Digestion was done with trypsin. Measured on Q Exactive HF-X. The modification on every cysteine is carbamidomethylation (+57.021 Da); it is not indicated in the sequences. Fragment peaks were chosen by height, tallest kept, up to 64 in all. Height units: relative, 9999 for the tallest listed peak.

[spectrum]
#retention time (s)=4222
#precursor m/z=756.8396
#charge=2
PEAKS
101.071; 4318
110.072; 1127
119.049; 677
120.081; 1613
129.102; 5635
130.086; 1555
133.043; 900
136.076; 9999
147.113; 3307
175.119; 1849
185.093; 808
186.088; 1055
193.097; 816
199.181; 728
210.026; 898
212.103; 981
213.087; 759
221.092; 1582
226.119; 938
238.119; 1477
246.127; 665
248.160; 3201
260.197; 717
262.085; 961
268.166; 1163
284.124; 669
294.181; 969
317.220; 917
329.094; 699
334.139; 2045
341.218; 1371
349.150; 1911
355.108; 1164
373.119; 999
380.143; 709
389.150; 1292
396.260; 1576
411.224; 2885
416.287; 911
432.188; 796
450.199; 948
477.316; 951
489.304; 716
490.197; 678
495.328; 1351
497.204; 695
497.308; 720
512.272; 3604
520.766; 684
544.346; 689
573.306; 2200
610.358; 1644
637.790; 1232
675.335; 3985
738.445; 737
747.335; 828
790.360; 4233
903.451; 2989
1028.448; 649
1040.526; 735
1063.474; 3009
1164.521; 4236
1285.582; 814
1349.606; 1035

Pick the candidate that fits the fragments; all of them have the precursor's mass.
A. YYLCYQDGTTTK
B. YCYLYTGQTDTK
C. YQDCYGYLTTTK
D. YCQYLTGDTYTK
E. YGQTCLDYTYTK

E, sequence YGQTCLDYTYTK.

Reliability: 99%
Interpreted peaks:
ion	m/z
immonium Q	101.071
y1-H2O	129.102
y1-NH3	130.086
immonium C(cam)	133.043
immonium Y	136.076
y1	147.113
int GQ	186.088
a2	193.097
b2	221.092
y2	248.160
int TC	262.085
b3	349.150
int DYT	380.143
int CLD	389.150
y3	411.224
b4-H2O	432.188
b4	450.199
int TCLD	490.197
y4	512.272
y10-H2O++	637.790
y5	675.335
y6	790.360
y7	903.451
y8	1063.474
y9	1164.521
y11	1349.606